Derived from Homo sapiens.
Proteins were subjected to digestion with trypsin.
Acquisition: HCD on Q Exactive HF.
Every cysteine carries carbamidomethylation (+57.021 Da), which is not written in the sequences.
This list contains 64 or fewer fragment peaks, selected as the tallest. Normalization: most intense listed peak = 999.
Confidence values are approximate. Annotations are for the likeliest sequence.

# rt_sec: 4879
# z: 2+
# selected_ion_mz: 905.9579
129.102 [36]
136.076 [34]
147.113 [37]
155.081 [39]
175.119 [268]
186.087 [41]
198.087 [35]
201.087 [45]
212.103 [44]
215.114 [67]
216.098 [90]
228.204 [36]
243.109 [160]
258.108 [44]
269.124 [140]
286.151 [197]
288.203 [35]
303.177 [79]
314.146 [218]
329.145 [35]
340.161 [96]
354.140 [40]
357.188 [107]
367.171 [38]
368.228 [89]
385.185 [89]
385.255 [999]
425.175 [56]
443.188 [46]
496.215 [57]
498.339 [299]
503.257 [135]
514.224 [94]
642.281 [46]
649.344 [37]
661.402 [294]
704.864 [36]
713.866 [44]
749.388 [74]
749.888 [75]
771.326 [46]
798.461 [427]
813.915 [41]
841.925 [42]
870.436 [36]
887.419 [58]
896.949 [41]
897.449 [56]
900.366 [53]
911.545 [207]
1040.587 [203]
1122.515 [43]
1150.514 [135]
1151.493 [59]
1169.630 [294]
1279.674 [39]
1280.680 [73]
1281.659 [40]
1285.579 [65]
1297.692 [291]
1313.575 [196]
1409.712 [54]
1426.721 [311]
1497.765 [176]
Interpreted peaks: y1 +R 175.119 | y2 +I 288.203 | y3 +P 385.255 | y4 +I 498.339 | y5 +Y 661.402 | y6 +H 798.461 | y7 +L 911.545 | y8 +E 1040.587 | y9 +E 1169.630 | y10 +Q 1297.692 | y10++ 649.344 | y11 +E 1426.721 | y11++ 713.866 | y12 +A 1497.765 | y12++ 749.388 | y15++ +GGA 841.925 | y16++ +G 870.436 | b3 +AGG 186.087 | b4 +G 243.109 | b5 +A 314.146 | b6 +A 385.185 | b7 +E 514.224 | b8 +Q 642.281 | b9 +E 771.326 | b10 +E 900.366 | b12 +LH 1150.514 | b13 +Y 1313.575 | y3-NH3 368.228 | y10-H2O 1279.674 | y11-NH3 1409.712 | y11-H2O++ 704.864 | b6-H2O 367.171 | b7-H2O 496.215 | a4 215.114 | a5 286.151 | a6 357.188 | a12 1122.515 | a13 1285.579 | precursor-H2O++ 896.949 | precursor-NH3++ 897.449 | internal AE 201.087 | internal EQ 258.108 | internal AEQ 329.145 | immonium Y 136.076 | y12++ 13C 749.888
Likeliest peptide: AGGGAAEQEELHYIPIR (confidence 0.99)
Mods: none
Precursor error: +0.2 ppm
Share of listed intensity explained: 84%
Backbone bonds with an ion: 16 of 16
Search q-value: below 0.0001
Species: Homo sapiens